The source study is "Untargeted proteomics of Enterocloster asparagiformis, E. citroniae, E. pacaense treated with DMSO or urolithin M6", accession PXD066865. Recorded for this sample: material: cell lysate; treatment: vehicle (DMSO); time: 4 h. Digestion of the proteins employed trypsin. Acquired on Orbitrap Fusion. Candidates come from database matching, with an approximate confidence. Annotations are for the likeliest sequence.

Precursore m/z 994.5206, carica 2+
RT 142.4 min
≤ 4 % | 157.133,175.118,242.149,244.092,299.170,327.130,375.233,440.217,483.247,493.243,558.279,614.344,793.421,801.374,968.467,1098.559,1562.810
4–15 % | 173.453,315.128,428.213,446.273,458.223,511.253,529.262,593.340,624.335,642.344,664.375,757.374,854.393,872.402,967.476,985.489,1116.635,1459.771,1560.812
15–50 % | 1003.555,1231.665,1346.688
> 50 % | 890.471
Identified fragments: 175.118 -> y1 +R, 375.233 -> y3 +TV, 446.273 -> y4 +A, 593.340 -> y5 +F, 664.375 -> y6 +A, 793.421 -> y7 +E, 890.471 -> y8 +P, 1003.555 -> y9 +L, 1116.635 -> y10 +I, 1231.665 -> y11 +D, 1346.688 -> y12 +D, 1459.771 -> y13 +L, 1560.812 -> y14 +T, 242.149 -> b3 +LAG, 299.170 -> b4 +G, 428.213 -> b5 +E, 529.262 -> b6 +T, 642.344 -> b7 +L, 757.374 -> b8 +D, 872.402 -> b9 +D, 985.489 -> b10 +I, 1098.559 -> b11 +L, 511.253 -> b6-H2O, 624.335 -> b7-H2O, 854.393 -> b9-H2O, 967.476 -> b10-H2O, 157.133 -> a2, 244.092 -> GGE internal, 315.128 -> AGGE internal
Leading candidate: LAGGETLDDILPEAFATVR (0.99)
Monoisotopic mass: 1987.0262 Da
Share of listed intensity explained: 90%
Source protein: Protein translocase subunit SecA (secA, A0ABV1DBN3)
Protein's organism: Enterocloster hominis
Precursor neutral mass: 1987.027 Da